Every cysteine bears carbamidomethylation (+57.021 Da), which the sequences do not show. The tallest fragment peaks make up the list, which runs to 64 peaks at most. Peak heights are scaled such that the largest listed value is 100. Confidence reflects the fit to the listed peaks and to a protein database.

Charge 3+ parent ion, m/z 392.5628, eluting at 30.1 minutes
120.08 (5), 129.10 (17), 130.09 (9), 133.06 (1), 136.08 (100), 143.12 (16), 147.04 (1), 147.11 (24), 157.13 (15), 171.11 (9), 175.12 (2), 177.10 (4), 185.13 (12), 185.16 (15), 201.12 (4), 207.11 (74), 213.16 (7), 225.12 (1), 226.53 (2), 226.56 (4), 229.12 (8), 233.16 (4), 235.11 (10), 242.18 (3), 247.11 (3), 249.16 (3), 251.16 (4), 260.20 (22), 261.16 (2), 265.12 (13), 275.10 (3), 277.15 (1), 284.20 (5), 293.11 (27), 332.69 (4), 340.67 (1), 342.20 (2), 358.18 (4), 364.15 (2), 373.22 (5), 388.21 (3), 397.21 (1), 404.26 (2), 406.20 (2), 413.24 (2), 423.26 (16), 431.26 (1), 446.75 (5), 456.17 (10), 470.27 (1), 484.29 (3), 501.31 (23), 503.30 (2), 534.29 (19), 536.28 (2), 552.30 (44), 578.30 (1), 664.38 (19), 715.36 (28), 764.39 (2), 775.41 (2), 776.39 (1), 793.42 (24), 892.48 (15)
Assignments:
y1-H2O	129.10
y1-NH3	130.09
Y immonium	136.08
a2	143.12
y1	147.11
b2	171.11
y4++	251.16
b3	284.20
y5++	332.69
IVE internal	342.20
y6-H2O++	388.21
y6++	397.21
y3	404.26
AIVE internal	413.24
y7++	446.75
y4-NH3	484.29
y4	501.31
y5	664.38
y6-H2O	775.41
y6-NH3	776.39
y6	793.42
y7	892.48
Likeliest peptide: VAIVEYPTRK (prob. 99%)
Modified residues: none | Formula: C54H90N14O15 | Calculated monoisotopic mass: 1174.6710 Da | Mass error: -3.8 ppm | Intensity explained: 43% | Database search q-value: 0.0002 | Taxon: Fervidobacterium pennivorans

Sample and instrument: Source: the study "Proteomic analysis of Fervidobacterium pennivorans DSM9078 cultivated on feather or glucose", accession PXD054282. In terms of species, the sample is from Fervidobacterium pennivorans DSM 9078. Conditions of this sample: strain: DSM 9078; genome: CP003260. The sample was digested using trypsin. For these measurements the instrument was Orbitrap Exploris 480.